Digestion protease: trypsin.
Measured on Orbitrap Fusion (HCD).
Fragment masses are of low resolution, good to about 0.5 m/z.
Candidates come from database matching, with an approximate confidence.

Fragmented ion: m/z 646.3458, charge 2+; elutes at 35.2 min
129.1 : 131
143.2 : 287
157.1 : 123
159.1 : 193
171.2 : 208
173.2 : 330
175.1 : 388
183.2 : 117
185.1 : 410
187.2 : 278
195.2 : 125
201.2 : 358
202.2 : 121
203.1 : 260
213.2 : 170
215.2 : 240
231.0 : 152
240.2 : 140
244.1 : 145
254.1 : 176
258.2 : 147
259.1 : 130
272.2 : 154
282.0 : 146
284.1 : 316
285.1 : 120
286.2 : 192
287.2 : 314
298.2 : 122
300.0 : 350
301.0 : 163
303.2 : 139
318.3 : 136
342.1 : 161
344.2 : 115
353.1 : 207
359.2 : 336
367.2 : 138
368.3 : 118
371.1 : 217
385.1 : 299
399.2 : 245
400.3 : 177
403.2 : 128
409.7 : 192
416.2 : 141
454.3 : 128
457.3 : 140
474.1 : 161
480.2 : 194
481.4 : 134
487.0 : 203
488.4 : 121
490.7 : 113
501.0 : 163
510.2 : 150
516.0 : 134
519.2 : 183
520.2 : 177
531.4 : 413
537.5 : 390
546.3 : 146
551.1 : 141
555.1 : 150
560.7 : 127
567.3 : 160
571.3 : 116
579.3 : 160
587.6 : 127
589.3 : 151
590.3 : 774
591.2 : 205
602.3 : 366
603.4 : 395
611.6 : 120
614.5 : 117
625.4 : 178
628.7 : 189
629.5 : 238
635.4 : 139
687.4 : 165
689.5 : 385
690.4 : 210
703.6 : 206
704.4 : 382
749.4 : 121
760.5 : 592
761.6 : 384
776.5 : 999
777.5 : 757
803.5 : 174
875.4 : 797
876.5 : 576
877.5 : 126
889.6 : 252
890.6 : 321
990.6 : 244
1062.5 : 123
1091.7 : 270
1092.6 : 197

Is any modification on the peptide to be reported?
No reportable modification.

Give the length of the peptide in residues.
12 amino acid residues.

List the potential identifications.
  VTTTLSSGELQR, very strong

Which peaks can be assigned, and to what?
{"157.1": "y1-H2O", "173.2": "a2", "175.1": "y1", "183.2": "b2-H2O", "201.2": "b2", "284.1": "b3-H2O", "286.2": "y2-NH3", "303.2": "y2", "403.2": "b4", "416.2": "y3", "488.4": "a5", "602.3": "y5", "603.4": "b6", "689.5": "y6", "776.5": "y7", "889.6": "y8", "990.6": "y9", "1091.7": "y10", "1092.6": "y10 isotope"}

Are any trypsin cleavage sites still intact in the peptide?
It has none.

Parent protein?
UvrABC system protein A (KEC54_00845, A0AAX3WFX4), residues 418 to 429 (not unique: other genes encoding it, 1).